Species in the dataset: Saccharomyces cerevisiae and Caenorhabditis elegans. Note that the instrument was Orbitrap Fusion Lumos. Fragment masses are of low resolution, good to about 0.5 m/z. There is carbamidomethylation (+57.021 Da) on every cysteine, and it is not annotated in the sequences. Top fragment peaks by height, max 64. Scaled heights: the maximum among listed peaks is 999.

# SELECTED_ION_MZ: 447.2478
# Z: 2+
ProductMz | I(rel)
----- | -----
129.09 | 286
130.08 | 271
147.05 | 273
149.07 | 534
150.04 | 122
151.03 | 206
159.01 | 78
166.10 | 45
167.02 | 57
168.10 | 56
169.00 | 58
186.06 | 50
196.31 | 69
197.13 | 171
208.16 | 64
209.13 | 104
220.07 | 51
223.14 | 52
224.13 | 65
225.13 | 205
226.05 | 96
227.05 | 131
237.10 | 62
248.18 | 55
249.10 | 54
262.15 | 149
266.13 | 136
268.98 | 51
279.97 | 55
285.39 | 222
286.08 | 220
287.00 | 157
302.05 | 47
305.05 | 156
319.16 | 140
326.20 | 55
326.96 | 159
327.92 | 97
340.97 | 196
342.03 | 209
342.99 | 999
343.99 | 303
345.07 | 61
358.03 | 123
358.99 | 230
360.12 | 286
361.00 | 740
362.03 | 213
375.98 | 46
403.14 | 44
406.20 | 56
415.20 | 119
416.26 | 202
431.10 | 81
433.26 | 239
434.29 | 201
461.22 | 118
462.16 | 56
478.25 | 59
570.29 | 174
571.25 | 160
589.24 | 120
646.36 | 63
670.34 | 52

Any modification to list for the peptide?
Yep: ammonia loss on the N-terminus.

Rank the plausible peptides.
1. (-nh3)-QLVHQGTK, 0.99

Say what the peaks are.
y1-H2O = 129.09 | y1 = 147.05 | y4 = 433.26 | b2 = 225.13 | y5 = 570.29 | a2 = 197.13 | y3 = 305.05 | b5 = 589.24 | y4-H2O = 415.20 | b4 = 461.22 | b6 = 646.36 | y2 = 248.18

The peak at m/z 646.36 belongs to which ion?
The peak at m/z 646.36 is the ion b6, which here means the first 6 residues (QLVHQG), charge 1+.

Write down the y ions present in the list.
y1, y2, y3, y4 and y5.